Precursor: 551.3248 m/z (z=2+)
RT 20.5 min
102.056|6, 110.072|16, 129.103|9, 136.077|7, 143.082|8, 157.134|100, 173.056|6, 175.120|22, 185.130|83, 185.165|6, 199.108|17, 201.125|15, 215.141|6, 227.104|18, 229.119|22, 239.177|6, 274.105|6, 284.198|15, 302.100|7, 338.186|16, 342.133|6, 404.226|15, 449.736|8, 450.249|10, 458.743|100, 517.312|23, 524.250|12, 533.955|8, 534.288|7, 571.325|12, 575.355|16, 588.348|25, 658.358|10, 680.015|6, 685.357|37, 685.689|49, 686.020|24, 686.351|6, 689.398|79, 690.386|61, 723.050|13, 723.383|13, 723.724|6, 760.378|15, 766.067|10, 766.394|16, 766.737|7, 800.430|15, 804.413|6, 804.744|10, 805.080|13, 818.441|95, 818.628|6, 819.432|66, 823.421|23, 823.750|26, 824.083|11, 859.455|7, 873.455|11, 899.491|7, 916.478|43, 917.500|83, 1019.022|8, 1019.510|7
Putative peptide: ALVETALTQR, probability 0.90
Modifications: none
Chemical formula: C47H84N14O16
Monoisotopic mass: 1100.6190 Da
Protein: PilZ domain-containing protein (C3Y92_12035, A0A4P6I5W5)
Position in protein: 82-91
Observed mass: 1100.635 Da
Labelled peaks: 157.134 (a2) | 818.441 (y7) | 185.130 (b2) | 689.398 (y6) | 588.348 (y5) | 517.312 (y4) | 229.119 (int VE) | 175.120 (y1) | 201.125 (int VE-CO) | 404.226 (y3) | 800.430 (y7-H2O) | 284.198 (b3) | 571.325 (y5-NH3) | 450.249 (y8-H2O 2+) | 899.491 (y8-H2O) | 215.141 (int LT) | 102.056 (immonium E)

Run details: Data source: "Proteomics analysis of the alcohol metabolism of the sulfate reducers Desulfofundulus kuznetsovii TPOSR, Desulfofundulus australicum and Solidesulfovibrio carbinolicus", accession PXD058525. Experimental condition: material: cells; genotype: wild type; treatment: electron donor: ethanol; dose: 20 mM; medium: sulfate basal medium with cobalt and vitamin B12; time: mid-exponential phase. Proteins were digested with trypsin. Peptides were fragmented with HCD and the spectra were recorded on Orbitrap Exploris 480.